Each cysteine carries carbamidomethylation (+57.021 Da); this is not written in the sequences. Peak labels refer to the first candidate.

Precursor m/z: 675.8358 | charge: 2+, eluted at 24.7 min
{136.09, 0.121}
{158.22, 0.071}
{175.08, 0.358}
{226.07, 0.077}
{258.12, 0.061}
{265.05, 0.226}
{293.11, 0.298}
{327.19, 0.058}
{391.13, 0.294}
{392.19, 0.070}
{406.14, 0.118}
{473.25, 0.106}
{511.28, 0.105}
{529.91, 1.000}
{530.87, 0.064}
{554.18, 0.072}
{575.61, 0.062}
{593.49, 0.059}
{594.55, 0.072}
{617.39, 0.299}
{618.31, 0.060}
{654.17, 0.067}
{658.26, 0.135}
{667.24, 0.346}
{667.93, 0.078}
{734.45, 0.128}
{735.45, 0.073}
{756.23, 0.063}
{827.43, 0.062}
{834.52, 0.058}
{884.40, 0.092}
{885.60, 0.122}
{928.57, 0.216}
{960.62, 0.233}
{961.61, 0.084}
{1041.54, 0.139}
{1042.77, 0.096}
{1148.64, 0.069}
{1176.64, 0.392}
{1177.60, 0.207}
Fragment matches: 175.08 [y1 +R]; 391.13 [y3 +SE]; 617.39 [y5 +PE]; 473.25 [y8++ +TAR]; 529.91 [y9++ +L]; 594.55 [y10++ +E]; 293.11 [b2 +YE]; 406.14 [b3 +L]; 734.45 [b6 +TAR]; 960.62 [b8 +PE]; 1176.64 [b10 +SE]; 158.22 [y1-NH3]; 827.43 [y7-NH3]; 928.57 [y8-NH3]; 1041.54 [y9-NH3]; 265.05 [a2]; 1148.64 [a10]; 667.24 [precursor-H2O++]; 392.19 [y3 isotope]; 618.31 [y5 isotope]; 735.45 [b6 isotope]; 961.61 [b8 isotope]; 1177.60 [b10 isotope]
Possible identities: {"YELTARPESER": "high, 99%"}
Mods: none | Formula: C57H91N17O21 | Calculated mass: 1349.6575 Da | Bond coverage: 6 of 10 | Measured neutral mass: 1349.657 Da | Order not fixed by the main ion series: T4-R6, P7-E8, S9-E10

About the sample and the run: In terms of species, the sample is from Methylorubrum extorquens PA1. Recorded for this sample: strain: PA1; material: bacterial cells. Digestion enzyme: trypsin. Setup: Orbitrap Fusion, HCD. Fragment m/z values are accurate only to about 0.5.